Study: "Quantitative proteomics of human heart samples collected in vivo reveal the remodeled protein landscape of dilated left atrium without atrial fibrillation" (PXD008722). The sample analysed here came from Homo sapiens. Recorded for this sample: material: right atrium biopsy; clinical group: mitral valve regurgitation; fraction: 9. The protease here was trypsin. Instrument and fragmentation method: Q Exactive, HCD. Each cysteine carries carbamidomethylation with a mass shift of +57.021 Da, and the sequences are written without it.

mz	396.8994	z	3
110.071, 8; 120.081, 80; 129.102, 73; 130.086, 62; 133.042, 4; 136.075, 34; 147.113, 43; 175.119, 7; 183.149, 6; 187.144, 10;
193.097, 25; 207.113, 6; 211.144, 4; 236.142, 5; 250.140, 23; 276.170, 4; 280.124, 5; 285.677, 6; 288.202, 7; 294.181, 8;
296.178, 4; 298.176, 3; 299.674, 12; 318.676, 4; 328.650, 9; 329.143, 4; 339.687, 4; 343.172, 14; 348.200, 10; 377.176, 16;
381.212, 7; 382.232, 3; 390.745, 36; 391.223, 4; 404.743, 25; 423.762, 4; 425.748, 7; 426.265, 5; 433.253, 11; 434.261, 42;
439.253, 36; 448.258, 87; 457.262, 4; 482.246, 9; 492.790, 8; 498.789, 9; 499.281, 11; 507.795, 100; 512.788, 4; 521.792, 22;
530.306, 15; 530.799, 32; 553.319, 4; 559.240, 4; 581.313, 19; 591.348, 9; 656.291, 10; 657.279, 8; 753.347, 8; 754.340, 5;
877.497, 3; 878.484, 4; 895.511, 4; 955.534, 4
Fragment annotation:
147.113	y1 +K
294.181	y2 +F
381.212	y3 +S
591.348	y5 +PI
296.178	y5^2
423.762	y7^2 +RV
343.172	b3 +RAD
250.140	b4^2 +R
299.674	b5^2 +V
348.200	b6^2 +P
404.743	b7^2 +I
895.511	b8 +S
448.258	b8^2
521.792	b9^2 +F
129.102	y1-H2O
130.086	y1-NH3
276.170	y2-H2O
507.795	y9-H2O^2
482.246	b4-NH3
581.313	b5-NH3
339.687	b6-NH3^2
877.497	b8-H2O
878.484	b8-NH3
439.253	b8-H2O^2
512.788	b9-H2O^2
391.223	precursor-NH3^3
183.149	int(PI-CO)
211.144	int(PI)
298.176	int(PIS)
120.081	immonium F
Plausible peptides:
  RADRVPISFK: 99%
Error: -0.9 ppm | Intensity explained: 65% | Backbone bonds with an ion: 7 of 9 | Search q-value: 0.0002 | Protein: Trafficking protein particle complex subunit 11 (TRAPPC11, Q7Z392) | Taxon: Homo sapiens | Precursor neutral mass: 1187.676 Da | Order taken from the database: R1-D3